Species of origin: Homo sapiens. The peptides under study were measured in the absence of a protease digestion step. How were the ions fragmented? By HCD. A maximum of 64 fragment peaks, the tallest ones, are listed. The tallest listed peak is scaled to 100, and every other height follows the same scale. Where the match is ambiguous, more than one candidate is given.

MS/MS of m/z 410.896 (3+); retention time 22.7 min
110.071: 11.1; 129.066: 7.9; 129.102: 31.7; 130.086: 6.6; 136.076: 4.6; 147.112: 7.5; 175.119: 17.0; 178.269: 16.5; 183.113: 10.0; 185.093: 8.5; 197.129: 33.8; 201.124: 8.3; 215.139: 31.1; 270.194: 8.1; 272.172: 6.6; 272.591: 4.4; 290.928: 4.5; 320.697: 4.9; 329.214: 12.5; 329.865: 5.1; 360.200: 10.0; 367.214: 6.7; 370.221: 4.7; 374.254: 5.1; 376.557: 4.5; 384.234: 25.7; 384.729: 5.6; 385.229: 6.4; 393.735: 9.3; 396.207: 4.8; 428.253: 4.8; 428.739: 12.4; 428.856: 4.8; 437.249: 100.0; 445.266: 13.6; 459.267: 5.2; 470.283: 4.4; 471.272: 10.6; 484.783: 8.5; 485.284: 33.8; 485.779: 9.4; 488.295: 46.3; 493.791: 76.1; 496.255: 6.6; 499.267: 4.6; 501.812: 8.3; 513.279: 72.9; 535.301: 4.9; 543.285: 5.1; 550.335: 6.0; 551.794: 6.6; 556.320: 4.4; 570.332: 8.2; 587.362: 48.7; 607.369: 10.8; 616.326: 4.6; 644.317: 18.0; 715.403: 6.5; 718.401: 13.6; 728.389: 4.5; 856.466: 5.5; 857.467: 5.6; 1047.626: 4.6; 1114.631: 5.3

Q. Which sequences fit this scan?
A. RINEMVNRAK (confident, 99%)

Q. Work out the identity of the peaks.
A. y1-H2O+ (129.102), y1-NH3+ (130.086), y1+ (147.112), y2-NH3+ (201.124), b2+ (270.194), b3-NH3+ (367.214), internal VNR (370.221), y3+ (374.254), b3+ (384.234), y4-H2O+ (470.283), y4-NH3+ (471.272), a4+ (485.284), y4+ (488.295), b4-NH3+ (496.255), b4+ (513.279), y5-NH3+ (570.332), y5+ (587.362), a5+ (616.326), b5+ (644.317), y6+ (718.401)

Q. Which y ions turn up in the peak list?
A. y1, y3, y4, y5 and y6.

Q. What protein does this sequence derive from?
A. N-acetyl-D-glucosamine kinase (NAGK, Q9UJ70), residues 48 to 57.